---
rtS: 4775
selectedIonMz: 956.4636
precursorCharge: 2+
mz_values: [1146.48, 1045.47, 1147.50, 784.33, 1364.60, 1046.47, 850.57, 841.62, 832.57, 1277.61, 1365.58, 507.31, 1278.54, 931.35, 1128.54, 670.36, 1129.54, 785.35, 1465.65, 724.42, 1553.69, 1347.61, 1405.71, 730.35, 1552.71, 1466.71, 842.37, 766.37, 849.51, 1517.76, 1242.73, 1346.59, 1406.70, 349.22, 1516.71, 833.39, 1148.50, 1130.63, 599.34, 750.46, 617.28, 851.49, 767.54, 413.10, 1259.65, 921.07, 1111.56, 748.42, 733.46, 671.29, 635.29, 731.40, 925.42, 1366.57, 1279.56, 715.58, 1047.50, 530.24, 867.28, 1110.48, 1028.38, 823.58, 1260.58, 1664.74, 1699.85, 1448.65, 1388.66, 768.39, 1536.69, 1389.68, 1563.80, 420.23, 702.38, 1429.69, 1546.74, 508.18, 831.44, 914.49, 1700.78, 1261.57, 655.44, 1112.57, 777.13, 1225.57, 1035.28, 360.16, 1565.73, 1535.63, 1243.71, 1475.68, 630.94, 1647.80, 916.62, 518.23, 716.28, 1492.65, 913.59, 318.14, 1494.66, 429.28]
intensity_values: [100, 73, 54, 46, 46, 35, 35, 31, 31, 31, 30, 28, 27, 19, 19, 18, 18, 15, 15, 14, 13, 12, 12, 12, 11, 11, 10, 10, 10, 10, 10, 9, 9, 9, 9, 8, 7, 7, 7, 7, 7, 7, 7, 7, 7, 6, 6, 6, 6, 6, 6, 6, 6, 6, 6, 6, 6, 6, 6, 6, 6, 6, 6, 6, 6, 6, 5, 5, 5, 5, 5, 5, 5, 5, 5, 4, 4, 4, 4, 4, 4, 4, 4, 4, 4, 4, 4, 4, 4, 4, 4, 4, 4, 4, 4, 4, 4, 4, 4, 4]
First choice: IVFSTSMTNFNYSATTK
Confidence in the match: 99%
Mods: none
Chemical formula: C85H130N20O28S
Error: +2.2 ppm
Backbone bonds with an ion: 14 of 16
Organism: Mesomycoplasma hyopneumoniae
Neutral mass: 1910.913 Da
Labelled peaks: 349.22 = y3 +TTK, 420.23 = y4 +A, 507.31 = y5 +S, 670.36 = y6 +Y, 784.33 = y7 +N, 931.35 = y8 +F, 1045.47 = y9 +N, 1146.48 = y10 +T, 1277.61 = y11 +M, 1364.60 = y12 +S, 1465.65 = y13 +T, 733.46 = y13++, 1552.71 = y14 +S, 1699.85 = y15 +F, 850.57 = y15++, 360.16 = b3 +IVF, 635.29 = b6 +STS, 766.37 = b7 +M, 867.28 = b8 +T, 1128.54 = b10 +NF, 1242.73 = b11 +N, 1405.71 = b12 +Y, 1492.65 = b13 +S, 1563.80 = b14 +A, 1664.74 = b15 +T, 914.49 = y8-NH3, 1028.38 = y9-NH3, 1259.65 = y11-H2O, 1346.59 = y12-H2O, 1347.61 = y12-NH3, 1448.65 = y13-NH3, 724.42 = y13-H2O++, 841.62 = y15-H2O++, 429.28 = b4-H2O, 530.24 = b5-H2O, 617.28 = b6-H2O, 748.42 = b7-H2O, 849.51 = b8-H2O, 1110.48 = b10-H2O, 1111.56 = b10-NH3, 1225.57 = b11-NH3, 1388.66 = b12-NH3, 1475.68 = b13-NH3, 1546.74 = b14-NH3, 1647.80 = b15-NH3, 508.18 = y5 13C, 671.29 = y6 13C, 767.54 = b7 13C, 785.35 = y7 13C, 1046.47 = y9 13C, 1112.57 = b10-NH3 13C, 1147.50 = y10 13C, 1243.71 = b11 13C, 1278.54 = y11 13C, 1365.58 = y12 13C, 1389.68 = b12-NH3 13C, 1406.70 = b12 13C, 1466.71 = y13 13C, 1553.69 = y14 13C, 1700.78 = y15 13C

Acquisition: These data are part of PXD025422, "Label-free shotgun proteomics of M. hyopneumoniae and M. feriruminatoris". The study's record names Mesomycoplasma hyopneumoniae 232 and Mycoplasma feriruminatoris. Experimental condition: strain: 232; material: cells; medium: Hayflick medium without glucose with 0.5% sodium pyruvate; time: 48 h growth. enzyme=trypsin. Peptides were fragmented with CID and the spectra were recorded on LTQ Orbitrap Velos. Expect fragment mass errors of up to 0.5 m/z.